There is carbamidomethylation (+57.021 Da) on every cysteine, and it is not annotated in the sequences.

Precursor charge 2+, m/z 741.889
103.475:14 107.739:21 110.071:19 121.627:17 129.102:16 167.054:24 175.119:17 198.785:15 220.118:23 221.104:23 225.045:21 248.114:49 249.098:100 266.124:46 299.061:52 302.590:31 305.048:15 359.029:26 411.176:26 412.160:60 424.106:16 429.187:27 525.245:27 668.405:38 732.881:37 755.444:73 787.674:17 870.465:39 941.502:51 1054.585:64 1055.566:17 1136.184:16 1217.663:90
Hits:
  QHYLADSPPTVVR: 0.99
Elemental formula: C66H103N19O20
Matched intensity: 60%
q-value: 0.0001
Neutral mass: 1481.763 Da
Stretches of unproven order: Q1-H2, P8-V12
Ion assignments: 175.119 y1; 668.405 y6; 755.444 y7; 870.465 y8; 941.502 y9; 1054.585 y10; 266.124 b2; 429.187 b3; 248.114 b2-18; 249.098 b2-17; 411.176 b3-18; 412.160 b3-17; 525.245 b4-17; 732.881 p-18^2; 110.071 immonium H

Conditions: The sample was taken from Aspergillus brasiliensis CBS 101740. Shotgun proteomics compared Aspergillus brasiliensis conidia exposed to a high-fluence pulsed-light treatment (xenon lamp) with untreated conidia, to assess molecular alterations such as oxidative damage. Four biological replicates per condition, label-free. Proteins briefly migrated in SDS-PAGE, excised as a single band, cysteines alkylated, trypsin digested; label-free LC-MS/MS on a Q Exactive HF. Sample conditions: strain: CBS 101740; material: conidia; treatment: untreated control; dose: 0 J/cm2. Proteolysis was carried out with trypsin. Spectra from Q Exactive HF.